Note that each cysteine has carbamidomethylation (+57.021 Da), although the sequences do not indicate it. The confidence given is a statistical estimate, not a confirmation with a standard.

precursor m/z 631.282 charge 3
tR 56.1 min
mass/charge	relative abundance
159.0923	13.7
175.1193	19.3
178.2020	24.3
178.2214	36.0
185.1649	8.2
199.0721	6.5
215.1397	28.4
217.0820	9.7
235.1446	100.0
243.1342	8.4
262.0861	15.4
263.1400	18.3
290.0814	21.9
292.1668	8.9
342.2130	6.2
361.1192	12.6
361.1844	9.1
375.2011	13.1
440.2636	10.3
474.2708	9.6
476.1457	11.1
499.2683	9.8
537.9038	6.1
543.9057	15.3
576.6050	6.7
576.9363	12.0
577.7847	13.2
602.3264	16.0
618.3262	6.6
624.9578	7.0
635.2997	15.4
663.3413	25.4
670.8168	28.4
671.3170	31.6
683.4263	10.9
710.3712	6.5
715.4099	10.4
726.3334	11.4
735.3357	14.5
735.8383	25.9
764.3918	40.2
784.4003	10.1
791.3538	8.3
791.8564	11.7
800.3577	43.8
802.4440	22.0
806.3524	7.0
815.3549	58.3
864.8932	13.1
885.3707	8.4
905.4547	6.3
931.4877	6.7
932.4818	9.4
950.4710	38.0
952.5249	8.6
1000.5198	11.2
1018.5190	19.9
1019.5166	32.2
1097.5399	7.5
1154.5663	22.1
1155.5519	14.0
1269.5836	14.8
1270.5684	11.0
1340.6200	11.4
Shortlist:
  YVCEADGFWTSSKGER (0.99)
Modified residues: only the fixed ones
Backbone bonds with an ion: 12 of 15
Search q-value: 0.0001
Neutral mass: 1890.824 Da
Peak labels: 159.0923: immonium W | 175.1193: y1 | 235.1446: a2 | 262.0861: int(CE-CO) | 263.1400: b2 | 290.0814: int(CE) | 361.1192: int(CEA) | 361.1844: y3 | 476.1457: int(CEAD) | 543.9057: y14+++ | 577.7847: y10++ | 635.2997: y11++ | 663.3413: y6 | 670.8168: y12++ | 671.3170: y12++ iso1 | 726.3334: y13-H2O++ | 735.3357: y13++ | 764.3918: y7 | 806.3524: y14-H2O++ | 815.3549: y14++ | 864.8932: y15++ | 950.4710: y8 | 1097.5399: y9 | 1154.5663: y10 | 1269.5836: y11 | 1340.6200: y12
Apparently also in the isolation window: ELSESLQVAER (2+, m/z 630.83): 243.1342: b2 | 375.2011: y3 | 474.2708: y4 | 602.3264: y5 | 715.4099: y6 | 802.4440: y7 | 931.4877: y8 | 1018.5190: y9

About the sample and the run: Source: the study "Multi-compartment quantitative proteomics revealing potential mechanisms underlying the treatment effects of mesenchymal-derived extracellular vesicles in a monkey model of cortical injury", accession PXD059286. The sample derives from Macaca mulatta. Protease: trypsin. Note that the data were acquired on Orbitrap Fusion Lumos with HCD fragmentation.